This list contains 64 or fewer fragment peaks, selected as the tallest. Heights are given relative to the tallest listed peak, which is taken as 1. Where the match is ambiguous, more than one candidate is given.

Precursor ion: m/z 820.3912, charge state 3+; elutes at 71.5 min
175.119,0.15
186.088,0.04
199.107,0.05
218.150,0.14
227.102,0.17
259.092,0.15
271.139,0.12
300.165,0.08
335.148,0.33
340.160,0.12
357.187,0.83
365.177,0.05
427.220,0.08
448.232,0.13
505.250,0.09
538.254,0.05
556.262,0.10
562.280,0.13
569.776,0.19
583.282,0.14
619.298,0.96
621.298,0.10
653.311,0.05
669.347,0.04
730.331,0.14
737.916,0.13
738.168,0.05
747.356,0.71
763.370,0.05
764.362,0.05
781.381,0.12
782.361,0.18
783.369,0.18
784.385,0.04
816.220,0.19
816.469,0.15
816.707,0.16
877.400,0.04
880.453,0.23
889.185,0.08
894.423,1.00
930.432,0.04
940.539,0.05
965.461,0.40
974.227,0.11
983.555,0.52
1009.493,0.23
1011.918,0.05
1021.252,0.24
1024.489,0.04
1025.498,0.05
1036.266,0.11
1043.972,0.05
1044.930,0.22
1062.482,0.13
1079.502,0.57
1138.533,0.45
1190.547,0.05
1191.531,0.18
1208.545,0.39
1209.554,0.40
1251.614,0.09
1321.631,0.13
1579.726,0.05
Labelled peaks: 175.12 = y1 +R; 335.15 = y2 +C(cam); 448.23 = y3 +L; 562.28 = y4 +N; 619.30 = y5 +G; 747.36 = y6 +Q; 894.42 = y7 +F; 965.46 = y8 +A; 1079.50 = y9 +N; 1208.55 = y10 +E; 1321.63 = y11 +I; 1579.73 = y13 +EE; 357.19 = b2 +NK(gg); 583.28 = b4 +PE; 781.38 = b6 +PT; 880.45 = b7 +V; 1009.49 = b8 +E; 505.25 = b8++; 1138.53 = b9 +E; 569.78 = b9++; 1251.61 = b10 +I; 783.37 = b13++ +ENA; 730.33 = y6-NH3; 877.40 = y7-NH3; 1062.48 = y9-NH3; 930.43 = y16-NH3++; 340.16 = b2-NH3; 763.37 = b6-H2O; 764.36 = b6-NH3; 186.09 = NA internal; 199.11 = PT internal; 227.10 = PE internal; 259.09 = EE internal; 427.22 = EPTV internal; 556.26 = PTVEE internal; 653.31 = PEPTVE internal; 669.35 = PTVEEI internal; 1209.55 = y10 13C
Top candidate: NK(gg)PEPTVEEIENAFQGNLC(cam)R
Confidence: 99%
Elemental formula: C103H163N31O37S | Calculated mass: 2458.1547 Da | Backbone bonds with an ion: 16 of 19 | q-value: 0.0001 | From protein: Xanthine dehydrogenase/oxidase (Xdh, Q00519) | Protein's organism: Mus musculus | Observed mass: 2458.152 Da

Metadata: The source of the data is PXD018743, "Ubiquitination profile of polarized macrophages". The biological source of the sample is Mus musculus. Sample conditions: material: macrophages; treatment: vehicle (PBS); extract: K-ε-GG ubiquitin remnant peptide enrichment. The protease here was trypsin. How were the spectra acquired? On Q Exactive, using HCD.